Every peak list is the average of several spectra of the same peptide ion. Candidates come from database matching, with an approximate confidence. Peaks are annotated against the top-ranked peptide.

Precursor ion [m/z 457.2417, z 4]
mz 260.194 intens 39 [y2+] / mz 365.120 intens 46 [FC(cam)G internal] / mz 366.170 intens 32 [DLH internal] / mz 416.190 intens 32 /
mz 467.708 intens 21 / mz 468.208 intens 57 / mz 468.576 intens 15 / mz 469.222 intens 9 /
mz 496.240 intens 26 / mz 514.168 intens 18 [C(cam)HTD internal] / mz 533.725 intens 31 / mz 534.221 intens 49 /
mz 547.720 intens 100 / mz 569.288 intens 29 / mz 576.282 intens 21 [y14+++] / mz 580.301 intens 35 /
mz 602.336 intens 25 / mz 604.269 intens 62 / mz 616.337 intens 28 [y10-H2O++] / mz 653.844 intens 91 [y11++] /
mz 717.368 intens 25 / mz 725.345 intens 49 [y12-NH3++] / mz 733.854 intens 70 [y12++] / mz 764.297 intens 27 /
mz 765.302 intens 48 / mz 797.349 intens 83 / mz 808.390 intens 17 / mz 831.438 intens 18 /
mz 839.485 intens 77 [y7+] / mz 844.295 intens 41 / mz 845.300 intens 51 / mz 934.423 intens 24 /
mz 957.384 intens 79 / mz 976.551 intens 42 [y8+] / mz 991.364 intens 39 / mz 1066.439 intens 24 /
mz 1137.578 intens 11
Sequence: VLFC(cam)GIC(cam)HTDLHIIK, 90%
PTMs: carbamidomethylation on C4 and carbamidomethylation on C7
Monoisotopic mass: 1824.9379 Da

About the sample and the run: Source species: Zea mays. The method of fragmentation was CID.